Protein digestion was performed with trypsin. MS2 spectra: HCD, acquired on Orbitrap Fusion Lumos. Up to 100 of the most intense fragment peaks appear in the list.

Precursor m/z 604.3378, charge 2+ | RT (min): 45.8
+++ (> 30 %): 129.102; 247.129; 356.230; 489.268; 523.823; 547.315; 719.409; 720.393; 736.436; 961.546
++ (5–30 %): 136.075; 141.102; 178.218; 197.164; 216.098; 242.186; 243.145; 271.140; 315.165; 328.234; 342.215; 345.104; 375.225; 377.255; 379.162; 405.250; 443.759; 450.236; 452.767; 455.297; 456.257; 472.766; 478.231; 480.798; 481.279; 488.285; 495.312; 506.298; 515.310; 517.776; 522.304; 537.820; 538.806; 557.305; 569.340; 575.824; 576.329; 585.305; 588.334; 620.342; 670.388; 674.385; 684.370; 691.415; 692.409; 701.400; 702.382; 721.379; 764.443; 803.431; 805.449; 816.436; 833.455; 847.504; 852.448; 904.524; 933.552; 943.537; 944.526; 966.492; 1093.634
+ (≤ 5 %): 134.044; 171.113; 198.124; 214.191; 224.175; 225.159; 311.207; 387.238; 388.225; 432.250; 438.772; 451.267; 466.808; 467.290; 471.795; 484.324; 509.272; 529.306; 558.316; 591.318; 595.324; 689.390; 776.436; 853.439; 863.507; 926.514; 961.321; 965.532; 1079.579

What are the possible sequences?
KIYTNVK[GG]ID
Estimated probability: 0.99
Could also be: none found

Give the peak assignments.
134.044	y1
247.129	y2
489.268	y3
588.334	y4
702.382	y5
803.431	y6
966.492	y7
1079.579	y8
242.186	b2
405.250	b3
506.298	b4
620.342	b5
719.409	b6
961.546	b7
481.279	b7 2+
537.820	b8 2+
684.370	y5-H2O
224.175	b2-H2O
225.159	b2-NH3
387.238	b3-H2O
388.225	b3-NH3
488.285	b4-H2O
701.400	b6-H2O
943.537	b7-H2O
944.526	b7-NH3
472.766	b7-NH3 2+
529.306	b8-NH3 2+
214.191	a2
377.255	a3
691.415	a6
933.552	a7
315.165	internal-TNV
379.162	internal-YTN
455.297	internal-VK[GG]I
456.257	internal-NVK[GG]
478.231	internal-YTNV
557.305	internal-TNVK[GG]
569.340	internal-NVK[GG]I
136.075	imm(Y)